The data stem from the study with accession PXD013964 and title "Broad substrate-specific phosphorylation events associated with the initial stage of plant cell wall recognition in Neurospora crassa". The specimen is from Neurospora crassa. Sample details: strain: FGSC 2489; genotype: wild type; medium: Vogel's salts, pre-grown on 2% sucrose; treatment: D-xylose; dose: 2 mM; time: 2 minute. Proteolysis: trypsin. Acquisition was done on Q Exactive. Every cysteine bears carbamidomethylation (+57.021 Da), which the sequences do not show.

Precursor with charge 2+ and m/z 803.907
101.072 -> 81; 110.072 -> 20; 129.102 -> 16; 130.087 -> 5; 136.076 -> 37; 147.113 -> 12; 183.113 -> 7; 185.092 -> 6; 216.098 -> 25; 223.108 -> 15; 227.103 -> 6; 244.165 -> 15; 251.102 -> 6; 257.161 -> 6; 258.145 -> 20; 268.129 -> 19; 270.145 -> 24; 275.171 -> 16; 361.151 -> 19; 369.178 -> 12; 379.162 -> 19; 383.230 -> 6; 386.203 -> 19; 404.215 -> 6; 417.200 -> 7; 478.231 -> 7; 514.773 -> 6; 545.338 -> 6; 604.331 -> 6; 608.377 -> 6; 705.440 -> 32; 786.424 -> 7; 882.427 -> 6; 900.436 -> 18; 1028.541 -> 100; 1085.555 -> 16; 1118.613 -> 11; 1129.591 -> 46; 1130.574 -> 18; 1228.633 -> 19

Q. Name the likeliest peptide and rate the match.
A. YSQVTPEQERLEK, probability 99%

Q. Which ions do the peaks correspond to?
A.
147.113 → y1 +K
545.338 → y4 +RLE
1028.541 → y8
514.773 → y8^2+
1129.591 → y9 +T
251.102 → b2 +YS
379.162 → b3 +Q
478.231 → b4 +V
129.102 → y1-18
130.087 → y1-17
258.145 → y2-18
361.151 → b3-18
223.108 → a2
216.098 → int. SQ
227.103 → int. PE
101.072 → immonium Q
136.076 → immonium Y

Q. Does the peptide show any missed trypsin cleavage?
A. Yes, 1: after R10.